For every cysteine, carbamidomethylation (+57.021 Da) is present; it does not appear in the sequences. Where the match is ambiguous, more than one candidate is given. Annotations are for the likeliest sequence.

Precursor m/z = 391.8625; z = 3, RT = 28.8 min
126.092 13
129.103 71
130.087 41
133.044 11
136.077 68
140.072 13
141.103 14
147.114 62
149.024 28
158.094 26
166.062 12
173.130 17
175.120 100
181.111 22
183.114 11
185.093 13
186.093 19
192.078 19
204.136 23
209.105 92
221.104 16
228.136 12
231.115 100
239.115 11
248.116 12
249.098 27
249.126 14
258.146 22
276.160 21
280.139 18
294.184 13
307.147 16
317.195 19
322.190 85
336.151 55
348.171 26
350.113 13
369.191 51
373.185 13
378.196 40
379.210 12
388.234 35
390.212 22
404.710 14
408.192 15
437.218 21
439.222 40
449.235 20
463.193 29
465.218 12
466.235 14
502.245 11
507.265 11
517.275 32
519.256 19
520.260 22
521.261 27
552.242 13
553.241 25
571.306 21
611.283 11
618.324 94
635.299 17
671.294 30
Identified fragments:
y1 +R: 175.120
y3 +AA: 317.195
y4 +A: 388.234
y5 +E: 517.275
y6 +T: 618.324
y7²⁺ +H: 378.196
y9²⁺ +AA: 449.235
y1-NH3: 158.094
y7-H2O²⁺: 369.191
y8-H2O²⁺: 404.710
a2: 249.126
Putative IDs:
1. EFAAHTEAAAR | near certain, 99%
PTMs: none | Theoretical neutral mass: 1172.5574 Da | Mass error: +7.0 ppm | Intensity explained: 24% | Precursor neutral mass: 1172.566 Da

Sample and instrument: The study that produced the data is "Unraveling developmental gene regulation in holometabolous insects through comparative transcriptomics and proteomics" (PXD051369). The sample analysed here came from Bombyx mori. Experimental condition: material: whole animal; time: egg, freshly laid (white); stage: egg. Cleaved with trypsin. How were the spectra acquired? On Orbitrap Exploris 480, using HCD.